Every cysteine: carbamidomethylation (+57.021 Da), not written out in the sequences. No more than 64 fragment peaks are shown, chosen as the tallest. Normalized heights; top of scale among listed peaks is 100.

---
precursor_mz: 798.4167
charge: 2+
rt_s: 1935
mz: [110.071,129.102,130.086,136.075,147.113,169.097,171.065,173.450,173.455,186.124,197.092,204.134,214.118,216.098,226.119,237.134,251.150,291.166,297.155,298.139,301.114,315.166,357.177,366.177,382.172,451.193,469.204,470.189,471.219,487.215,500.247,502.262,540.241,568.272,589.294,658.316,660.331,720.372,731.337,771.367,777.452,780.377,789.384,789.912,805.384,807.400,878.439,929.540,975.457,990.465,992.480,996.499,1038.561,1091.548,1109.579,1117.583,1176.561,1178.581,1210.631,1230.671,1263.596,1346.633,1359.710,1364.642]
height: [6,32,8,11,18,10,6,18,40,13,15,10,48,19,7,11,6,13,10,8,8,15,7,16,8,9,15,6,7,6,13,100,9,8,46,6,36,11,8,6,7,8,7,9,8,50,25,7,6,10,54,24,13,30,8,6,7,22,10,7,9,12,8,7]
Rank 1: GVSAATISAKEEAYAK
Chance of being right: 90%
Chemical formula: C69H114N18O25
Theoretical neutral mass: 1594.8203 Da
Precursor mass error: -0.9 ppm
Cleavages seen: 6 of 15
Protein: Small conductance mechanosensitive ion channel (MscS) family protein (SMUL_1222, A0AA86AKJ7)
Location: 218-233
Organism: Sulfurospirillum multivorans
Precursor neutral mass: 1594.819 Da
Stretches of unproven order: G1-V2, S3-A4, S8-A15
Ion assignments:
129.102	a2
130.086	y1-NH3
136.075	immonium Y
147.113	y1
226.119	b3-H2O
297.155	b4-H2O
315.166	b4
720.372	y14++
996.499	y9
1109.579	y10
1210.631	y11

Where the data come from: Organisms in this study: Sulfurospirillum multivorans and Sulfurospirillum cavolei NBRC 109482. The sample: material: cells; extract: crude extract, short SDS gel cleanup. The proteins were cleaved with trypsin. The spectra come from Orbitrap Fusion, and fragmentation was by HCD.